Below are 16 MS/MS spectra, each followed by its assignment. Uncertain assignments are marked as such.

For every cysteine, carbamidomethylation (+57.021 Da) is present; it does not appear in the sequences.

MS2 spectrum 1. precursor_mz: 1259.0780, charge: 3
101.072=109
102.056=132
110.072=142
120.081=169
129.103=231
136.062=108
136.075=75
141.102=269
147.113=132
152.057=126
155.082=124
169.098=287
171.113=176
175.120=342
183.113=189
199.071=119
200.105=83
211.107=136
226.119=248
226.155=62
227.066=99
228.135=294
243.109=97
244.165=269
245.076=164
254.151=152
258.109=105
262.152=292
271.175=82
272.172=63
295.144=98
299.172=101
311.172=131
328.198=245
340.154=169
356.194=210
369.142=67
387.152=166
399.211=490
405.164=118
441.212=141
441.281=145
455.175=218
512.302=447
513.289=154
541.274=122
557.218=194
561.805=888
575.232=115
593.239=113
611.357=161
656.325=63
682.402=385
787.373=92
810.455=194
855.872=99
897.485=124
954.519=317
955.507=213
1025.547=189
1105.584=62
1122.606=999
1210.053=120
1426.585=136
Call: VGQNLGLT(+79.97)LGLALGLGVPLVAIIFAVLFFLWRRR as its M+2 isotope
Chance of being right: 0.35
Also possible: something unlisted (0.65)
Precursor neutral mass: 3774.212 Da (M+2 peak)
Annotated peaks: 101.07 Q immonium, 120.08 F immonium, 129.10 a2+, 175.12 y1+, 244.17 y3++, 682.40 y10++

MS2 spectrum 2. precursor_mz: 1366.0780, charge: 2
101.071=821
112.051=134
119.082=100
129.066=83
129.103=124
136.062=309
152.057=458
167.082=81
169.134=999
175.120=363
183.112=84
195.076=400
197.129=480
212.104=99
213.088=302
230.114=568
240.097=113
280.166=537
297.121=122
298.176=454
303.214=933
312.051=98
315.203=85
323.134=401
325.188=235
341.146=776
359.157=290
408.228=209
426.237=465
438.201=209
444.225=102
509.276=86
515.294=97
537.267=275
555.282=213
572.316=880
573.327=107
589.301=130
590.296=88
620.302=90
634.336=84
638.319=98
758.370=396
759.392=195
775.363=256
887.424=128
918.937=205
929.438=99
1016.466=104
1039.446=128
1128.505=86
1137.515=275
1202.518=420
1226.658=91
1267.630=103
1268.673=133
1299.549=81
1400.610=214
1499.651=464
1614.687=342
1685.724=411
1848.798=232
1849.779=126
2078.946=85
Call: ETQPVTQYADVS(+79.97)EGEEEGEGPDRK as its M+1 isotope
Chance of being right: 0.99
Precursor neutral mass: 2730.141 Da (M+1 peak)
Annotated peaks: 101.07 Q immonium, 129.10 y1-H2O+, 169.13 internal PV-CO, 197.13 internal PV, 212.10 internal TQ-H2O, 213.09 b2-H2O+, 230.11 internal TQ, 280.17 internal PVT-H2O, 298.18 internal PVT, 303.21 y2+, 325.19 internal QPV, 341.15 b3-H2O+, 359.16 b3+, 426.24 internal TQPV, 438.20 b4-H2O+, 515.29 y4+, 537.27 b5-H2O+, 555.28 b5+, 572.32 y5+, 589.30 internal PVTQY, 638.32 b6-H2O+, 887.42 y8+, 929.44 b8-H2O+, 1016.47 y9+, 1039.45 y19-H3PO4++, 1137.52 y21-H3PO4++, 1499.65 y14-H3PO4+, 1614.69 y15-H3PO4+, 1685.72 y16-H3PO4+, 1848.80 y17-H3PO4+

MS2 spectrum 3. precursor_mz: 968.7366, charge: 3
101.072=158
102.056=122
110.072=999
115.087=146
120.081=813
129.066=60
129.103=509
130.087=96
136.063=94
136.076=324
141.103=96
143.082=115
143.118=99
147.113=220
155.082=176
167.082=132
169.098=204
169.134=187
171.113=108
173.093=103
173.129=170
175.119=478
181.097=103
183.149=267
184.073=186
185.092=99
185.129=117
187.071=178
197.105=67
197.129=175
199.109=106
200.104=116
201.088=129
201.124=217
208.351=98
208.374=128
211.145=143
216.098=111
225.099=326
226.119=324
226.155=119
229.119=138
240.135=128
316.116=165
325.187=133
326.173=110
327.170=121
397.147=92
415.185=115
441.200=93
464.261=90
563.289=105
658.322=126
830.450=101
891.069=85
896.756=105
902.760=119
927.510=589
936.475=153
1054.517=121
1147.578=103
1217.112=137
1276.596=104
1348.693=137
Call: HSGDSGRPSTSHS(+79.97)TNS(+79.97)GYPGPLSGPFR as its M+2 isotope
Chance of being right: 0.15
Also possible: HSGDSGRPSTSHS(+79.97)T(+79.97)NSGYPGPLSGPFR as its M+2 isotope (0.15); HSGDSGRPSTS(+79.97)HS(+79.97)TNSGYPGPLSGPFR as its M+2 isotope (0.05); HSGDSGRPSTSHST(+79.97)NS(+79.97)GYPGPLSGPFR as its M+2 isotope (0.05); something unlisted (0.60)
Same sequence; the site is what is uncertain.
Precursor neutral mass: 2903.188 Da (M+2 peak)
Annotated peaks, taking the likeliest candidate: 110.07 H immonium, 120.08 F immonium, 136.08 Y immonium, 175.12 y1+, 197.11 a2+, 225.10 b2+, 397.15 b4+, 441.20 b9++, 464.26 y9++, 563.29 y5+, 830.45 y8+, 927.51 y9+, 1147.58 y11+

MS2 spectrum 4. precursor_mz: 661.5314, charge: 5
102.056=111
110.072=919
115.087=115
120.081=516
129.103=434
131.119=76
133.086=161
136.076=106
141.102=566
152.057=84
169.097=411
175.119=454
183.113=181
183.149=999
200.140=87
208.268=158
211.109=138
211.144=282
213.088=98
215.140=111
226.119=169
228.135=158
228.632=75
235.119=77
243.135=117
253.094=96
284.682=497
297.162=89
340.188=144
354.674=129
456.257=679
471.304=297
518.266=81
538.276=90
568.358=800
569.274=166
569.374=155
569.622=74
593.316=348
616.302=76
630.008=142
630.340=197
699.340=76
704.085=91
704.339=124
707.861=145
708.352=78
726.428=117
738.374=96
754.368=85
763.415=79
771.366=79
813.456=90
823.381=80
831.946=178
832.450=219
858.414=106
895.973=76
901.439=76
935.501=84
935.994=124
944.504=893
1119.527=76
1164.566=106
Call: INGTST(+79.97)PHGTGTPIPQHIRPMSGASSAPPAKR as its M+2 isotope
Chance of being right: 0.30
Also possible: INGTSTPHGTGT(+79.97)PIPQHIRPMSGASSAPPAKR as its M+2 isotope (0.25); INGTS(+79.97)TPHGTGTPIPQHIRPMSGASSAPPAKR as its M+2 isotope (0.15); INGT(+79.97)STPHGTGTPIPQHIRPMSGASSAPPAKR as its M+2 isotope (0.10); something unlisted (0.20)
Same sequence; the site is what is uncertain.
Precursor neutral mass: 3302.621 Da (M+2 peak)
Annotated peaks, taking the likeliest candidate: 110.07 H immonium, 175.12 y1+, 200.14 a2+, 211.11 b2-NH3+, 228.14 b2+, 284.68 y5++, 471.30 y4+, 568.36 y5+, 630.01 y18+++, 630.34 y18+++ M+1, 726.43 y7+, 763.42 y15++, 813.46 y8+, 831.95 y16++, 832.45 y16++ M+1, 895.97 y17++, 935.50 y18-H2O++, 935.99 y18-NH3++, 944.50 y18++

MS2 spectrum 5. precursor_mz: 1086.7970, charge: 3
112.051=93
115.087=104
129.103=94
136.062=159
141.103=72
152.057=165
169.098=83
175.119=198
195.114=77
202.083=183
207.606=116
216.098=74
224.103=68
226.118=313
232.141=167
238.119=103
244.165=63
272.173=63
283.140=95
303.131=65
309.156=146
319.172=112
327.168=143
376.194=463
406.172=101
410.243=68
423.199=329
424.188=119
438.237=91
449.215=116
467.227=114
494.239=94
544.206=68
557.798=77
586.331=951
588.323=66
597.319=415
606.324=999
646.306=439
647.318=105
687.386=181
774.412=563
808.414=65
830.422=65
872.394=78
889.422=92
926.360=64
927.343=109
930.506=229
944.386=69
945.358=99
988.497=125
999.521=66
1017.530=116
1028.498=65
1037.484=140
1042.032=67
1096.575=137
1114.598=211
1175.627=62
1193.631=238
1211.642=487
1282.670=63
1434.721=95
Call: SNTN(+0.98)GS(+79.97)SNGAAPANGTPQT(+79.97)SAPPSGVSTPIGSGR as its M+1 isotope
Chance of being right: 0.60
Also possible: SNTNGS(+79.97)SN(+0.98)GAAPANGTPQT(+79.97)SAPPSGVSTPIGSGR as its M+1 isotope (0.20); something unlisted (0.20)
Precursor neutral mass: 3257.369 Da (M+1 peak)
Annotated peaks, taking the likeliest candidate: 141.10 internal AP-CO, 169.10 internal AP, 175.12 y1+, 195.11 internal PP, 202.08 b2+, 216.10 internal NT, 226.12 internal PQ, 232.14 y2+, 283.14 internal PAN, 303.13 b3+, 309.16 internal TPQ-H2O, 319.17 y3+, 327.17 internal TPQ, 376.19 y4+, 438.24 internal PPSGV, 544.21 b6-H3PO4+, 557.80 y12++, 586.33 y6+, 597.32 y13-H2O++, 606.32 y13++, 687.39 y7+, 774.41 y8+, 930.51 y10+, 999.52 y11-H2O+, 1017.53 y11+, 1096.58 y12-H2O+, 1114.60 y12+, 1193.63 y13-H2O+, 1211.64 y13+, 1282.67 y14+

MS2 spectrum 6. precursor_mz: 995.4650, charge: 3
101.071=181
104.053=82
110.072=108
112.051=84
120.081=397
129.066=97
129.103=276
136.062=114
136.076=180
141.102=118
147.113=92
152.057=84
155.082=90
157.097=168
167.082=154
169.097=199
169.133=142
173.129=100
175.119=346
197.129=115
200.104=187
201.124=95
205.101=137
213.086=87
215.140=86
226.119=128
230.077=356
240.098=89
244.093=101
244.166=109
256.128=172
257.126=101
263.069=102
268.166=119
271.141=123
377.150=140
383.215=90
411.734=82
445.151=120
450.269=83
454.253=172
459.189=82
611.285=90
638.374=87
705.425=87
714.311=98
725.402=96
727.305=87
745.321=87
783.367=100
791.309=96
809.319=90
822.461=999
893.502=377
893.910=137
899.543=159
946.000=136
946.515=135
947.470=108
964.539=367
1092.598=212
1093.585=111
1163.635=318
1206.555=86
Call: TMM(+15.99)DGGSLPSPTYTAT(+79.97)IAQAAPSAIAAHR as its M+1 isotope
Chance of being right: 0.20
Also possible: TMM(+15.99)DGGSLPS(+79.97)PTYTATIAQAAPSAIAAHR as its M+1 isotope (0.20); TMM(+15.99)DGGSLPSPTY(+79.97)TATIAQAAPSAIAAHR as its M+1 isotope (0.15); TMM(+15.99)DGGSLPSPTYT(+79.97)ATIAQAAPSAIAAHR as its M+1 isotope (0.15); something unlisted (0.30)
Same sequence; the site is what is uncertain.
Precursor neutral mass: 2983.373 Da (M+1 peak)
Annotated peaks, taking the likeliest candidate: 101.07 Q immonium, 104.05 M immonium, 110.07 H immonium, 136.08 Y immonium, 141.10 internal AP-CO, 169.10 internal AP, 173.13 internal SL-CO, 175.12 y1+, 200.10 internal AQ, 201.12 internal SL, 205.10 a2+, 230.08 internal DGG, 256.13 internal APS, 263.07 internal M(+15.99)D, 271.14 internal AQA, 383.22 y3+, 411.73 y8++, 454.25 y4+, 638.37 y6+, 725.40 y7+, 745.32 b8-CH4SO+, 791.31 b8-H2O+, 809.32 b8+, 822.46 y8+, 893.50 y9+, 946.52 y10-H2O+, 947.47 y18++, 964.54 y10+, 1092.60 y11+, 1163.64 y12+

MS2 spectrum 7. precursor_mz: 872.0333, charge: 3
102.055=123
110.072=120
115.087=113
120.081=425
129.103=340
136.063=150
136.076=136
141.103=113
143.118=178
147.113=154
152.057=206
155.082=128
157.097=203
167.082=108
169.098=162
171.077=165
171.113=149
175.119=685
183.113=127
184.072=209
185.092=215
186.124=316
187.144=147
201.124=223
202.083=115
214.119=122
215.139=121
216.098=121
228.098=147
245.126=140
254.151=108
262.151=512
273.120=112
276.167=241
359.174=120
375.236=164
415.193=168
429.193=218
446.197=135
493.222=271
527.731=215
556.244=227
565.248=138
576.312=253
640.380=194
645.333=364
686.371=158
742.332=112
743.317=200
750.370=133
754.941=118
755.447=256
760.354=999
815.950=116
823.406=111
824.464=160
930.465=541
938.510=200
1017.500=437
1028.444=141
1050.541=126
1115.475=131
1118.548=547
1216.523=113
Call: SPFNSSAS(+79.97)PAGSGAVTSGLDS(+79.97)SNLSR as its M+1 isotope
Chance of being right: 0.55
Also possible: SPFNSS(+79.97)ASPAGSGAVTSGLDS(+79.97)SNLSR as its M+1 isotope (0.10); SPFNS(+79.97)SASPAGSGAVTSGLDS(+79.97)SNLSR as its M+1 isotope (0.10); S(+79.97)PFNSSASPAGSGAVTSGLDS(+79.97)SNLSR as its M+1 isotope (0.05); something unlisted (0.20)
Same sequence; the site is what is uncertain.
Precursor neutral mass: 2613.078 Da (M+1 peak)
Annotated peaks, taking the likeliest candidate: 120.08 F immonium, 141.10 internal PA-CO, 143.12 internal AV-CO, 157.10 a2+, 167.08 b2-H2O+, 169.10 internal PA, 171.11 internal AV, 175.12 y1+, 183.11 internal VT-H2O, 184.07 internal NS-H2O, 185.09 b2+, 201.12 internal VT, 202.08 internal NS, 216.10 internal AGS, 245.13 y2-NH3+, 262.15 y2+, 273.12 internal AGSG, 359.17 internal PFN, 375.24 y3+, 576.31 y5+, 645.33 y6-H3PO4+, 743.32 y6+, 760.35 y7-H3PO4+, 930.47 y9-H3PO4+, 1017.50 y10-H3PO4+, 1028.44 y9+, 1115.48 y10+, 1118.55 y11-H3PO4+, 1216.52 y11+

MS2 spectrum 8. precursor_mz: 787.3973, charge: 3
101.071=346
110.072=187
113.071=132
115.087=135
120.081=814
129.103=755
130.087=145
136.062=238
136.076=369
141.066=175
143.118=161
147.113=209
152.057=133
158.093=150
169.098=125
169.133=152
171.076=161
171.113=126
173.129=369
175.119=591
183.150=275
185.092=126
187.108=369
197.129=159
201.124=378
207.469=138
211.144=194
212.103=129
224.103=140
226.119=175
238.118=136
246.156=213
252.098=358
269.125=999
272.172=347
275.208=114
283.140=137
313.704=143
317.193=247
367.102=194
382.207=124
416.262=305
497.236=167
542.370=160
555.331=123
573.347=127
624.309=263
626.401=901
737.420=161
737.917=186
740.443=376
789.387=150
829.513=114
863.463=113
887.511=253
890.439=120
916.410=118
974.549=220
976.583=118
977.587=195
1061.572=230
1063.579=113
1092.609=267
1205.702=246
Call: KPVFTPTTSTS(+79.97)ASSFNPIVAAR as its M+1 isotope
Chance of being right: 0.25
Also possible: KPVFT(+79.97)PTTSTSASSFNPIVAAR as its M+1 isotope (0.15); KPVFTPTTS(+79.97)TSASSFNPIVAAR as its M+1 isotope (0.15); KPVFTPTTST(+79.97)SASSFNPIVAAR as its M+1 isotope (0.10); something unlisted (0.35)
Same sequence; the site is what is uncertain.
Precursor neutral mass: 2359.170 Da (M+1 peak)
Annotated peaks, taking the likeliest candidate: 120.08 F immonium, 158.09 y1-NH3+, 175.12 y1+, 246.16 y2+, 313.70 y6++, 317.19 y3+, 416.26 y4+, 555.33 b5-H2O+, 573.35 b5+, 626.40 y6+, 740.44 y7+, 887.51 y8+, 974.55 y9+, 1061.57 y10+

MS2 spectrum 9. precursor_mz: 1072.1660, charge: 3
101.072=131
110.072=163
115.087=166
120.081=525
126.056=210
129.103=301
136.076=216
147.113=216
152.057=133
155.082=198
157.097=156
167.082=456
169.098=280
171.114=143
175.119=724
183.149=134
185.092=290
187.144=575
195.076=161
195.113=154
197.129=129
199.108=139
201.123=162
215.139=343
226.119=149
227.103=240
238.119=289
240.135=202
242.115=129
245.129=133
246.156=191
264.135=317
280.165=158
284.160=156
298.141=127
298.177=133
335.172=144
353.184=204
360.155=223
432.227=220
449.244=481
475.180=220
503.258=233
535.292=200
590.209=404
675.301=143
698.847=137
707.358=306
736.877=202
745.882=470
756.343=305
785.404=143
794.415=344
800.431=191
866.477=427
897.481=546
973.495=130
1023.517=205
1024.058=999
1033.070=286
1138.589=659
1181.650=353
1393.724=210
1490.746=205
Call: TLSS(+79.97)PFDDDIPSIASPPPGTPGSPPTVNVDR as its M+1 isotope
Chance of being right: 0.35
Also possible: TLS(+79.97)SPFDDDIPSIASPPPGTPGSPPTVNVDR as its M+1 isotope (0.30); TLSSPFDDDIPSIAS(+79.97)PPPGTPGSPPTVNVDR as its M+1 isotope (0.15); TLSSPFDDDIPS(+79.97)IASPPPGTPGSPPTVNVDR as its M+1 isotope (0.10); something unlisted (0.10)
Same sequence; the site is what is uncertain.
Precursor neutral mass: 3213.476 Da (M+1 peak)
Annotated peaks, taking the likeliest candidate: 120.08 F immonium, 175.12 y1+, 187.14 a2+, 195.11 y3++, 197.13 b2-H2O+, 215.14 b2+, 242.12 internal PGS, 280.17 internal IPS-H2O, 284.16 b3-H2O+, 298.18 internal IPS, 353.18 internal ASPP, 360.16 internal PFD, 449.24 y8++, 475.18 internal PFDD, 503.26 y4+, 590.21 internal PFDDD, 736.88 y15-H2O++, 745.88 y15++, 785.40 y16-H2O++, 794.42 y16++, 800.43 y7+, 897.48 y8+, 973.50 y20++, 1023.52 y10-H2O+, 1138.59 y11+, 1393.72 y14+, 1490.75 y15+

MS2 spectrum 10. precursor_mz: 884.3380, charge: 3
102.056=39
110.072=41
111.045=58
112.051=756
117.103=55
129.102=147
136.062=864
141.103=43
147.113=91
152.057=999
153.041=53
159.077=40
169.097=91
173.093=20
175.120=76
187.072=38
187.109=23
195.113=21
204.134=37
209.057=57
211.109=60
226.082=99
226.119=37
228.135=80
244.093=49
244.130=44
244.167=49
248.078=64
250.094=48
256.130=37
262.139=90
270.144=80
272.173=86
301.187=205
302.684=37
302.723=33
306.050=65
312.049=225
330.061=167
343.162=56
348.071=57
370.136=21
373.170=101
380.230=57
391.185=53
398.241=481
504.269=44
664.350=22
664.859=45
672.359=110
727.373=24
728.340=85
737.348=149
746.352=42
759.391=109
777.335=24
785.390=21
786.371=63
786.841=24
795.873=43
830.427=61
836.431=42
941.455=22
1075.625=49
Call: VQDAEATETVS(+79.97)DADDT(+79.97)DSGNAPPGK as its M+1 isotope
Chance of being right: 0.20
Also possible: VQDAEAT(+79.97)ETVSDADDT(+79.97)DSGNAPPGK as its M+1 isotope (0.20); VQDAEATET(+79.97)VSDADDT(+79.97)DSGNAPPGK as its M+1 isotope (0.20); VQDAEATETVSDADDT(+79.97)DS(+79.97)GNAPPGK as its M+1 isotope (0.05); something unlisted (0.35)
Same sequence; the site is what is uncertain.
Precursor neutral mass: 2649.992 Da (M+1 peak)
Annotated peaks, taking the likeliest candidate: 102.06 E immonium, 129.10 y1-H2O+, 147.11 y1+, 187.11 y2-NH3+, 204.13 y2+, 211.11 b2-NH3+, 228.14 b2+, 301.19 y3+, 343.16 b3+, 380.23 y4-H2O+, 398.24 y4+, 727.37 y8+

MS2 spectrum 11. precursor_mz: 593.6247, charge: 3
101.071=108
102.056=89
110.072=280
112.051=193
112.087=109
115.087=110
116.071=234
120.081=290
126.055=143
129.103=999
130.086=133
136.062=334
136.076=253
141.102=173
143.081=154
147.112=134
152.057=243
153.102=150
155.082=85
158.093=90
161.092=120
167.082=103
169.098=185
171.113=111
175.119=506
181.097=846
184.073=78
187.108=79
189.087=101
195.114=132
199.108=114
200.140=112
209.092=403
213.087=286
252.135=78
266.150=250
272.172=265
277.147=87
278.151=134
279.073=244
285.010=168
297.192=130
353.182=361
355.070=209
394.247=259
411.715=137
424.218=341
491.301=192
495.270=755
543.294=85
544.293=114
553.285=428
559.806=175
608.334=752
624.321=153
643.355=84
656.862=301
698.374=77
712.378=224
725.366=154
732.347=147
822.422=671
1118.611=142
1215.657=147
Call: STPT(+79.97)PPPAKPTAPSHGR
Chance of being right: 0.95
Precursor mass error: +0.6 ppm
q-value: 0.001
Precursor neutral mass: 1777.852 Da
Annotated peaks: 110.07 H immonium, 112.09 R-NH3 immonium, 158.09 y1-NH3+, 161.09 a2+, 175.12 y1+, 189.09 b2+, 266.15 internal PPA, 277.15 y5++, 297.19 internal PAK, 394.25 internal PPAK, 411.72 y8++, 491.30 internal PPPAK, 553.29 y5+, 559.81 y11++, 608.33 y12++, 624.32 y6+, 656.86 y13++, 698.37 y14-H3PO4++, 725.37 y7+, 822.42 y8+, 1118.61 y11+, 1215.66 y12+

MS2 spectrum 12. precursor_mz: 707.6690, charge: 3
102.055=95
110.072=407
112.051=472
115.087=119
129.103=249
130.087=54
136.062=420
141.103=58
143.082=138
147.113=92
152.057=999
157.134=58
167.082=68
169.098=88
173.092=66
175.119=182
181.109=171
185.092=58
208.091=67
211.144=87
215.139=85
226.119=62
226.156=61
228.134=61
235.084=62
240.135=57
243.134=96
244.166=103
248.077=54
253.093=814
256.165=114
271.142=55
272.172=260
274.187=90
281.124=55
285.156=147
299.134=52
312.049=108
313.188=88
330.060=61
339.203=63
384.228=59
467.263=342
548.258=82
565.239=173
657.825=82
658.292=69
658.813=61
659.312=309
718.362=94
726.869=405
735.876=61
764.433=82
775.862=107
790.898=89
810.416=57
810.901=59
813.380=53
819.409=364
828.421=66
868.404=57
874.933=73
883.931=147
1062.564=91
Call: AALEGGAPGS(+79.97)SHVRNSSSLSR as its M+1 isotope
Chance of being right: 0.20
Also possible: AALEGGAPGSS(+79.97)HVRNSSSLSR as its M+1 isotope (0.15); AALEGGAPGSSHVRNSSS(+79.97)LSR as its M+1 isotope (0.15); AALEGGAPGSSHVRNSS(+79.97)SLSR as its M+1 isotope (0.15); something unlisted (0.35)
Same sequence; the site is what is uncertain.
Precursor neutral mass: 2119.985 Da (M+1 peak)
Annotated peaks, taking the likeliest candidate: 102.06 E immonium, 110.07 H immonium, 115.09 a2+, 143.08 b2+, 175.12 y1+, 226.12 internal GAP, 256.17 b3+, 726.87 y14-H3PO4++, 775.86 y14++, 790.90 y16-H3PO4++, 819.41 y17-H3PO4++, 868.40 y17++, 883.93 y18-H3PO4++

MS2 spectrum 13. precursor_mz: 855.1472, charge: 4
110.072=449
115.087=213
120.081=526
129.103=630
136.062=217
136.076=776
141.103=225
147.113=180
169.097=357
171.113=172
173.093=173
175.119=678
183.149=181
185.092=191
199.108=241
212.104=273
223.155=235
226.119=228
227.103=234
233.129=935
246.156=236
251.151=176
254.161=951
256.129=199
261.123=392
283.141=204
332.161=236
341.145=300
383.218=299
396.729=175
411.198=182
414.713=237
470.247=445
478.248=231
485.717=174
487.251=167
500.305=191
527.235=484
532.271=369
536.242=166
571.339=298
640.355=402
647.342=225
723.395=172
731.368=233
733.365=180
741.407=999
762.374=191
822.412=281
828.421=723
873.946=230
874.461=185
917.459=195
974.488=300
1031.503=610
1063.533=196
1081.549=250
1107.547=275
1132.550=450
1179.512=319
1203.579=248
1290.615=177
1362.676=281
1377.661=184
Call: RPFVAST(+79.97)PENPYAGAGATATSSATGGGGYGISHAR as its M+1 isotope
Chance of being right: 0.55
Also possible: RPFVAS(+79.97)TPENPYAGAGATATSSATGGGGYGISHAR as its M+1 isotope (0.40)
Same sequence; the site is what is uncertain.
Precursor neutral mass: 3416.560 Da (M+1 peak)
Annotated peaks, taking the likeliest candidate: 110.07 H immonium, 120.08 F immonium, 136.08 Y immonium, 171.11 internal VA, 173.09 internal AT, 175.12 y1+, 199.11 internal PE-CO, 212.10 internal NP, 227.10 internal PE, 233.13 internal PY-CO, 246.16 y2+, 254.16 b2+, 261.12 internal PY, 332.16 internal PYA, 341.15 internal PEN, 383.22 y3+, 470.25 y4+, 500.31 b4+, 571.34 b5+, 640.36 y6+, 741.41 b7-H3PO4+, 917.46 y9+, 974.49 y10+, 1031.50 y11+, 1081.55 b10-H3PO4+, 1132.55 y12+, 1179.51 b10+, 1203.58 y13+, 1290.62 y14+, 1377.66 y15+

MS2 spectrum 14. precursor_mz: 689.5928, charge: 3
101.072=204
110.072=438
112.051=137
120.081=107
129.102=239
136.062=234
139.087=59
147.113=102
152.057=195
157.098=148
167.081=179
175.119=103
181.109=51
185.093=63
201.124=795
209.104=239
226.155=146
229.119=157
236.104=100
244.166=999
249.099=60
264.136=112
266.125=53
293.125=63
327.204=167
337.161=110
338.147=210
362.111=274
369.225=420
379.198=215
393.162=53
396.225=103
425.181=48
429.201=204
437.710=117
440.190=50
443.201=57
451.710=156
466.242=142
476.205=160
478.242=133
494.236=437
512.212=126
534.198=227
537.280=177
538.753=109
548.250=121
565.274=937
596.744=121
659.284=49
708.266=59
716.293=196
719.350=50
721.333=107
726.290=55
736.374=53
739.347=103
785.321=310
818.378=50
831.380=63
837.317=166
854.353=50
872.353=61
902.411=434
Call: DIQHAPGS(+79.97)NPSS(+79.97)GFST(+79.97)PK
Chance of being right: 0.85
Also possible: DIQHAPGS(+79.97)NPS(+79.97)SGFST(+79.97)PK (0.10)
Same sequence; the site is what is uncertain.
Precursor mass error: -0.9 ppm
Precursor neutral mass: 2065.757 Da
Annotated peaks, taking the likeliest candidate: 101.07 Q immonium, 110.07 H immonium, 120.08 F immonium, 129.10 y1-H2O+, 147.11 y1+, 157.10 internal PS-CO, 167.08 internal PS-H2O, 181.11 internal HA-CO, 185.09 internal PS, 201.12 a2+, 209.10 internal HA, 226.16 y2-H2O+, 229.12 b2+, 244.17 y2+, 266.13 internal QH, 327.20 y3-H3PO4+, 337.16 internal QHA, 393.16 y7-H3PO4++, 425.18 y3+, 451.71 b9-H3PO4++, 466.24 a4+, 494.24 b4+, 512.21 y4+, 534.20 y9++, 537.28 a5+, 548.25 b5-NH3+, 565.27 b5+, 659.28 y5+, 719.35 b7+, 785.32 y7-H3PO4+, 872.35 y8-H3PO4+, 902.41 b9-H3PO4+

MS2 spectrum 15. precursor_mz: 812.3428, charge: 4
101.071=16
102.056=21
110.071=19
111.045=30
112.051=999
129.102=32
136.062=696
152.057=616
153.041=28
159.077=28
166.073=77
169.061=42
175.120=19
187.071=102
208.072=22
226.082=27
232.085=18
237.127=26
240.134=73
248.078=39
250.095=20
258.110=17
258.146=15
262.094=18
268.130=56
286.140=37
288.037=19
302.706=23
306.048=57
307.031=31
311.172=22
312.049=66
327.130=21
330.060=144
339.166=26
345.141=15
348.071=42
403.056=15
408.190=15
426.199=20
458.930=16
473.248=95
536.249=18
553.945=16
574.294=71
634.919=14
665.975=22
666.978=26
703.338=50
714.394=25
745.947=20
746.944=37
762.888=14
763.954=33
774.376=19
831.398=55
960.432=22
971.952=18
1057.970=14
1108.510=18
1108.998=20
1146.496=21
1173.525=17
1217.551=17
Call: EGVASSGSQETGDAGRKS(+79.97)EDAGEEGAETPNSR as its M+1 isotope
Chance of being right: 0.85
Also possible: something unlisted (0.15)
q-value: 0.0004
Precursor neutral mass: 3245.342 Da (M+1 peak)
Annotated peaks: 101.07 Q immonium, 102.06 a1+, 159.08 a2+, 169.06 b2-H2O+, 175.12 y1+, 187.07 b2+, 237.13 y4++, 258.15 a3+, 268.13 b3-H2O+, 286.14 b3+, 339.17 b4-H2O+, 426.20 b5-H2O+, 473.25 y4+, 574.29 y5+, 703.34 y6+, 774.38 y7+, 831.40 y8+, 960.43 y9+, 971.95 y19-H3PO4++, 1057.97 y21-H3PO4++, 1146.50 y11+, 1217.55 y12+

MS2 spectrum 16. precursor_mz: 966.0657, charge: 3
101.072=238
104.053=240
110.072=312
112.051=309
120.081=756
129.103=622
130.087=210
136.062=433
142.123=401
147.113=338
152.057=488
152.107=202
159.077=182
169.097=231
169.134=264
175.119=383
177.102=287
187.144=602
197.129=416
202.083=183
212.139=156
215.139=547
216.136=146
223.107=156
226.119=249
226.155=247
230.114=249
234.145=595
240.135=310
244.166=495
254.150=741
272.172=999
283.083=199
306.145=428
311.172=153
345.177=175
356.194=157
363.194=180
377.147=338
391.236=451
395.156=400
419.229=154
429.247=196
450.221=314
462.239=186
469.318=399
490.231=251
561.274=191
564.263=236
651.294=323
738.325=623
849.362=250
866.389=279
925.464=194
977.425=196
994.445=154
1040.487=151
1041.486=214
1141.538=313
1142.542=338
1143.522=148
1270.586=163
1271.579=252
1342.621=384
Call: LTGFMGGS(+79.97)QNKNDNDNQQQSSNSESK as its M+1 isotope
Chance of being right: 0.65
Also possible: LTGFMGGS(+79.97)QNKNDN(+0.98)DNQQQSSNSESK (0.05); LTGFMGGS(+79.97)QNKNDNDN(+0.98)QQQSSNSESK (0.05); something unlisted (0.25)
Either deamidation, or the instrument picked a heavier isotope.
Precursor neutral mass: 2895.175 Da (M+1 peak)
Annotated peaks, taking the likeliest candidate: 101.07 Q immonium, 104.05 M immonium, 120.08 F immonium, 129.10 y1-H2O+, 130.09 y1-NH3+, 147.11 y1+, 187.14 a2+, 197.13 b2-H2O+, 215.14 b2+, 216.14 y2-H2O+, 234.15 y2+, 244.17 a3+, 254.15 b3-H2O+, 306.15 internal TGF, 345.18 y3-H2O+, 391.24 a4+, 419.23 b4+, 450.22 y4+, 564.26 y5+, 651.29 y6+, 738.33 y7+, 849.36 y8-NH3+, 866.39 y8+, 977.43 y9-NH3+, 994.45 y9+

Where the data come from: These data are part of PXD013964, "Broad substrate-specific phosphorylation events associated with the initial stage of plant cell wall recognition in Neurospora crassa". Taxonomy: Neurospora crassa. Mycelia lysed, reduced, alkylated, trypsin digested, C18 desalted; 200 µg peptides enriched for phosphopeptides by Fe3+-NTA IMAC; label-free LC-MS/MS on Q Exactive (HF) for global and phospho-proteome. The protein sample was treated with trypsin for digestion.